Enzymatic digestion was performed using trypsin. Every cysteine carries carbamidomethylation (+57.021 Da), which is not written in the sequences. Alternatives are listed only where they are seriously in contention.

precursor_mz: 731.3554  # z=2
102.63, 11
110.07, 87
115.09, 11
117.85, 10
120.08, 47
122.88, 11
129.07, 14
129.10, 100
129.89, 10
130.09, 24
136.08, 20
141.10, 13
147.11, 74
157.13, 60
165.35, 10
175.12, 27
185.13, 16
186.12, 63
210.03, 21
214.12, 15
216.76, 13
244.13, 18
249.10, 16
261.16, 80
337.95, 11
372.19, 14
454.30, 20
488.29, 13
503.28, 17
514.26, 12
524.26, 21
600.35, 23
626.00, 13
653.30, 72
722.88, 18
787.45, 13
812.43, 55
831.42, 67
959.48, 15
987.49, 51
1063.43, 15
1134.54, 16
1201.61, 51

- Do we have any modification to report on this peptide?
  Yes, report oxidation on M4.

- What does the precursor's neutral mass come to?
  Taking the proton mass 1.00728 off the m/z and then multiplying by 2 gives 1460.696 Da.

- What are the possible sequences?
    NVNM[Oxidation]GVDVEAIER (0.99)

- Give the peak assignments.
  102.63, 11 n/a
110.07, 87 n/a
115.09, 11 n/a
117.85, 10 n/a
120.08, 47 n/a
122.88, 11 n/a
129.07, 14 n/a
129.10, 100 n/a
129.89, 10 n/a
130.09, 24 n/a
136.08, 20 n/a
141.10, 13 n/a
147.11, 74 n/a
157.13, 60 n/a
165.35, 10 n/a
175.12, 27 y1+
185.13, 16 n/a
186.12, 63 a2+
210.03, 21 n/a
214.12, 15 b2+
216.76, 13 n/a
244.13, 18 n/a
249.10, 16 n/a
261.16, 80 n/a
337.95, 11 n/a
372.19, 14 n/a
454.30, 20 n/a
488.29, 13 y4+
503.28, 17 n/a
514.26, 12 n/a
524.26, 21 n/a
600.35, 23 n/a
626.00, 13 n/a
653.30, 72 n/a
722.88, 18 n/a
787.45, 13 n/a
812.43, 55 n/a
831.42, 67 y7+
959.48, 15 n/a
987.49, 51 y9+
1063.43, 15 n/a
1134.54, 16 y10+
1201.61, 51 n/a